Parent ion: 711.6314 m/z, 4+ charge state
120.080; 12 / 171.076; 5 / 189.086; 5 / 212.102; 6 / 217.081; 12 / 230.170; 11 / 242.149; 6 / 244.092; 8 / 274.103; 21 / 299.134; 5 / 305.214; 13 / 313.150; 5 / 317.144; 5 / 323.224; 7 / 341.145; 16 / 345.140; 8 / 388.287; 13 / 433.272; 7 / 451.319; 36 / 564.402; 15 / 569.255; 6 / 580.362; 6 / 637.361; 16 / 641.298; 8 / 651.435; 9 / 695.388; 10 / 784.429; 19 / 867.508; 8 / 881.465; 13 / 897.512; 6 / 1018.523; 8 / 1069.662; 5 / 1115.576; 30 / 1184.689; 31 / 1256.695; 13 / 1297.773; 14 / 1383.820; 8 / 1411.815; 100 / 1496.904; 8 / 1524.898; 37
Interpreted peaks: 451.32: y1 +K(tmtpro), 580.36: y2 +E, 695.39: y3 +D, 881.47: y4 +W, 1018.52: y5 +H, 1115.58: y6 +P, 217.08: b2 +TD, 274.10: b3 +G, 345.14: b4 +A, 189.09: a2, 317.14: a4, 242.15: internal GAL, 244.09: internal DGA, 120.08: immonium F, 305.21: intact tag
Proposed sequence: TDGALLVNAM(ox)FFK(tmtpro)PHWDEK(tmtpro), probability 98%
Chemical formula: C119[13C]14H201N27[15N]4O35S | Theoretical neutral mass: 2842.4973 Da | Precursor mass error: -0.3 ppm | Intensity explained: 34% | Source protein: Serpin H1 (Serpinh1, P19324) | Position in protein: 194-212 | Measured neutral mass: 2842.496 Da | Residues whose order the peaks leave open: T1-D2, L5-K13

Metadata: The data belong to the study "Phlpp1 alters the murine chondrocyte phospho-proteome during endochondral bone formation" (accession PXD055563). The biological material was derived from Mus musculus. Conditions of this sample: material: chondrocytes; extract: total protein (unenriched); fraction: 10. The proteins underwent trypsin digestion. Run on Orbitrap Fusion Lumos.